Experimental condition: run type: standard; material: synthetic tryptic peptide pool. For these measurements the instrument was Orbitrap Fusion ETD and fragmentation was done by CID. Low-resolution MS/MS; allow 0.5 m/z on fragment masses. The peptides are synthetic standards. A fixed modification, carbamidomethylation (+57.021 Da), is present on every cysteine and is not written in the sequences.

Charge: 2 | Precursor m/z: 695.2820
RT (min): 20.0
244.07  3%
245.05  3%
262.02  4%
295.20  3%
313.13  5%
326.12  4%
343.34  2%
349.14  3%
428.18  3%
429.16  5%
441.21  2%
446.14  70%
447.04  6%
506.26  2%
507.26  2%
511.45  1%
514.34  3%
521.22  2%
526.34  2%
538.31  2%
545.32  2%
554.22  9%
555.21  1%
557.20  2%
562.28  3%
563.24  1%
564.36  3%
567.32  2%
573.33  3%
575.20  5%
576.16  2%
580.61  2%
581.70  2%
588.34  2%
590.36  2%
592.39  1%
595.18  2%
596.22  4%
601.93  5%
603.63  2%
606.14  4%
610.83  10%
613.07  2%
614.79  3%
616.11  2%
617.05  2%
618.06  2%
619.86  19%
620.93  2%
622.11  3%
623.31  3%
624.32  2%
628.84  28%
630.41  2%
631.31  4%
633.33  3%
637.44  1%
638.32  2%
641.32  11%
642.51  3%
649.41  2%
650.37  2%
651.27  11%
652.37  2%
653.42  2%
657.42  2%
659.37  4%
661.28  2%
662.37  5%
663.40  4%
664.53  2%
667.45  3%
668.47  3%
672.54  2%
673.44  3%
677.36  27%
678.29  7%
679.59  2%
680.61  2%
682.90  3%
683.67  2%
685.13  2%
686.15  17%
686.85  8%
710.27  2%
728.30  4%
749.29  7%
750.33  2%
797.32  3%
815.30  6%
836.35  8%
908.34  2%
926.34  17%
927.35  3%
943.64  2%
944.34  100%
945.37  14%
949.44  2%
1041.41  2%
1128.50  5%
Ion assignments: y2 (262.02), y3 (349.14), y4 (446.14), y5 (575.20), y6 (662.37), y7 (749.29), y8 (836.35), b3 (326.12), b5 (554.22), b6 (641.32), b7 (728.30), b8 (815.30), b9 (944.34), b11 (1128.50), b12++ (628.84), y2-H2O (244.07), y2-NH3 (245.05), y4-H2O (428.18), y4-NH3 (429.16), y5-H2O (557.20), b6-H2O (623.31), b7-H2O (710.27), b8-H2O (797.32), b9-H2O (926.34), b12-H2O++ (619.86), p-H2O++ (686.15), y4 iso1 (447.04), b5 iso1 (555.21), y5 iso1 (576.16), b6 iso1 (642.51), y7 iso1 (750.33), b9-H2O iso1 (927.35), b9 iso1 (945.37)
Suggested sequence: GHMDLSSSEPSQD 99%
Modified residues: none
Elemental formula: C54H84N16O25S
Precursor mass error: -1.4 ppm
Intensity explained: 65%
Cleavages seen: 9 of 12
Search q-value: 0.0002
Termini: one end was not made by the enzyme
Residues the ladder does not order: G1-M3, D4-L5